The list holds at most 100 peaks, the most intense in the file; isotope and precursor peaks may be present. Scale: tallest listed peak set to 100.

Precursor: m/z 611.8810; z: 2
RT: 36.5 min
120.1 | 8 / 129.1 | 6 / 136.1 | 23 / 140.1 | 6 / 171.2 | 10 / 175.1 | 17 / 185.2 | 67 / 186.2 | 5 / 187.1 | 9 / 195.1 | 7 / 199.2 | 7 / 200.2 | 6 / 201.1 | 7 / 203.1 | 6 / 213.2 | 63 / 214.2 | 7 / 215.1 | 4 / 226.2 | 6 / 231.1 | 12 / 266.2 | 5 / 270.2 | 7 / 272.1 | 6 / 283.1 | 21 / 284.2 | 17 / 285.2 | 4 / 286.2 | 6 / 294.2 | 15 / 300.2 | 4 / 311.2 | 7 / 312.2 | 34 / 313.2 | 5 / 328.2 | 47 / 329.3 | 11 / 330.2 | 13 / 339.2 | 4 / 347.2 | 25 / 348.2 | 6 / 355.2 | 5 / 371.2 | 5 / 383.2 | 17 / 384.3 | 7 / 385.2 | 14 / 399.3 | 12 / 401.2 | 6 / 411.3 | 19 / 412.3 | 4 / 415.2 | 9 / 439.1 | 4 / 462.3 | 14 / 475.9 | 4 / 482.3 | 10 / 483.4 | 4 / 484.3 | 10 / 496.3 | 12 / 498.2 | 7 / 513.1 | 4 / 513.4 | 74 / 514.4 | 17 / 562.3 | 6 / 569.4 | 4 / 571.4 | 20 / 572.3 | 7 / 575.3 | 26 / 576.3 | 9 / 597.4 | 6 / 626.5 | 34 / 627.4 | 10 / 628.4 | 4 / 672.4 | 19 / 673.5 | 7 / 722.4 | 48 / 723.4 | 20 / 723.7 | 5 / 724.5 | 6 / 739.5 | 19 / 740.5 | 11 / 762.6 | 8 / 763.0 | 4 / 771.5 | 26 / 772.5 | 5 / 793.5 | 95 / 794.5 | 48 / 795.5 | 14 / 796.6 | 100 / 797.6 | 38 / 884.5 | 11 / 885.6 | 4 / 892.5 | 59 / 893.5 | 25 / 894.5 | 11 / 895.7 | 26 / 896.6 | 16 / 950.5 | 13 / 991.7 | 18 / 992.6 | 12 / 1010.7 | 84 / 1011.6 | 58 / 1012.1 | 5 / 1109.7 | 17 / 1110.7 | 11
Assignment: IVDVGLIPQIR
ID confidence: 99%
Close rivals: none
Modified residues: none; Molecular formula: C56H99N15O15; Calculated mass: 1221.7445 Da; Precursor mass error: +2.4 ppm; Explained intensity: 43%; Bond coverage: 8 of 10; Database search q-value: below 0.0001; From protein: Sulfite reductase (Ferredoxin) (Nmar_0679, A9A486); Position in protein: 194-204; Species: Nitrosopumilus maritimus; Measured neutral mass: 1221.747 Da; Order not fixed by the main ion series: P8-I10
Peak annotations:
| m/z | ion |
|---|---|
| 175.1 | y1 |
| 513.4 | y4 |
| 626.5 | y5 |
| 739.5 | y6 |
| 796.6 | y7 |
| 895.7 | y8 |
| 1010.7 | y9 |
| 1109.7 | y10 |
| 213.2 | b2 |
| 328.2 | b3 |
| 484.3 | b5 |
| 597.4 | b6 |
| 270.2 | y2-H2O |
| 496.3 | y4-NH3 |
| 195.1 | b2-H2O |
| 185.2 | a2 |
| 300.2 | a3 |
| 514.4 | y4+i |
| 627.4 | y5+i |
| 740.5 | y6+i |
| 797.6 | y7+i |
| 896.6 | y8+i |
| 1011.6 | y9+i |
| 1110.7 | y10+i |

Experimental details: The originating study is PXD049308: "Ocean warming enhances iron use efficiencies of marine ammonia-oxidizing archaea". Sampled organism(s): Nitrosopumilus maritimus SCM1. Proteolysis was carried out with trypsin. Instrument of acquisition: Orbitrap Fusion. Fragment masses are of low resolution, good to about 0.5 m/z.